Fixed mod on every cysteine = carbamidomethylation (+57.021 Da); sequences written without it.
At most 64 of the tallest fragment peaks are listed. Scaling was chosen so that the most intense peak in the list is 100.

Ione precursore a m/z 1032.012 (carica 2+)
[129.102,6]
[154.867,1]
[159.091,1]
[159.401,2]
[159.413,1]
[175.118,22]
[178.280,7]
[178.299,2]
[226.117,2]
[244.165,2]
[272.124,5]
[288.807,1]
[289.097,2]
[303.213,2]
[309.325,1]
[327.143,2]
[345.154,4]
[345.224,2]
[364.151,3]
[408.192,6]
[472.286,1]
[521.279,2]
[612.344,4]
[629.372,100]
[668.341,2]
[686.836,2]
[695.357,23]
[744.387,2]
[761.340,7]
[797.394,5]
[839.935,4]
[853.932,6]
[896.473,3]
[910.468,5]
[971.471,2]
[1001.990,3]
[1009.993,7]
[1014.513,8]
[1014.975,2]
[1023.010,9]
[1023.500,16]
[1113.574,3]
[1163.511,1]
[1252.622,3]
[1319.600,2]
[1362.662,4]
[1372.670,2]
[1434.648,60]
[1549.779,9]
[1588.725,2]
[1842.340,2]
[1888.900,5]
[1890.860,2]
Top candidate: WGTLTDCVVMRDPQTKR
P(correct): 0.99
Formula: C87H143N27O27S2
Theoretical neutral mass: 2062.0088 Da
Matched intensity: 70%
Residues the ladder does not order: W1-G2, L4-D6, C7-M10, R11-D12, P13-T15
Fragment annotation: imm W (159.091), y1+ (175.118), int PQ (226.117), y2+ (303.213), b3-H2O+ (327.143), b3+ (345.154), y5-NH3+ (612.344), y5+ (629.372), y11++ (695.357), y15++ (910.468), y8-NH3+ (1014.513), precursor-H2O++ (1023.010), precursor-NH3++ (1023.500), y9-NH3+ (1113.574), b10+ (1163.511), y11-NH3+ (1372.670), b12+ (1434.648), b16+ (1888.900)

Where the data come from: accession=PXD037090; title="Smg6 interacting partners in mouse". The sample was sourced from Mus musculus. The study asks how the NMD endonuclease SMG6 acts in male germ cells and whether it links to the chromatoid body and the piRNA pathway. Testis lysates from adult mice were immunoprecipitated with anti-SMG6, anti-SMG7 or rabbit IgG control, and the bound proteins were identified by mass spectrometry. Experimental condition: material: chromatoid body from testis; genotype: control (Smg6 floxed, Ngn3-Cre negative); extract: DDX4 immunoprecipitation (chromatoid body isolation). Enzyme: trypsin. Mass spectrometer LTQ Orbitrap Elite, fragmentation HCD.